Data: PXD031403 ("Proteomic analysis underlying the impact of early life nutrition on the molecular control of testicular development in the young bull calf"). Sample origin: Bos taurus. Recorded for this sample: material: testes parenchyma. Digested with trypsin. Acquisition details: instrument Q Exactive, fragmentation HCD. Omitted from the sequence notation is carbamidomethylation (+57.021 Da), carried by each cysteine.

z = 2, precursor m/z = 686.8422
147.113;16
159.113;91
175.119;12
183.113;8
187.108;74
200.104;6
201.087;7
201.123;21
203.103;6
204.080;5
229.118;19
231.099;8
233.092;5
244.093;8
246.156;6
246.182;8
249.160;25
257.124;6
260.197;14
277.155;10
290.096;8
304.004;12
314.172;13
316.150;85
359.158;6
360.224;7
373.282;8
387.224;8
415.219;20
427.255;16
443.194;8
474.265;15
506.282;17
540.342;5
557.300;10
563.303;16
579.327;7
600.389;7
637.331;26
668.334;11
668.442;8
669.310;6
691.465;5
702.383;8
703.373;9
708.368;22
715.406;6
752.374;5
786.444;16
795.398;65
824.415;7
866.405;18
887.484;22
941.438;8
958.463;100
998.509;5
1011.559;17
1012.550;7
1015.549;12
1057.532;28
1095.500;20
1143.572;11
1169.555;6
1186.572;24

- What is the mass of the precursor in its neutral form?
  The m/z less the proton mass (1.00728), all multiplied by 2, is 1371.670 Da.

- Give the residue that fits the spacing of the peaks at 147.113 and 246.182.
  The gap comes to 99.069. The residue that fits is valine (V), residue mass 99.068.

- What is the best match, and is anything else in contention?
  SVEVYSAYNNVK
Confidence: near certain

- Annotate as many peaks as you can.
    147.113 y1
  159.113 a2
  187.108 b2
  201.123 int VE-CO
  229.118 int VE
  246.182 y2
  316.150 b3
  360.224 y3
  387.224 a4
  415.219 b4
  474.265 y4
  637.331 y5
  708.368 y6
  795.398 y7
  941.438 y8-NH3
  958.463 y8
  1057.532 y9
  1169.555 y10-NH3
  1186.572 y10
Looks chimeric with: TEQQTADQLLAR, 2+, precursor 687.35. Ions: y1 175.119, b2 231.099, y2 246.156, b3 359.158, y6 715.406, y7 786.444, y9 1015.549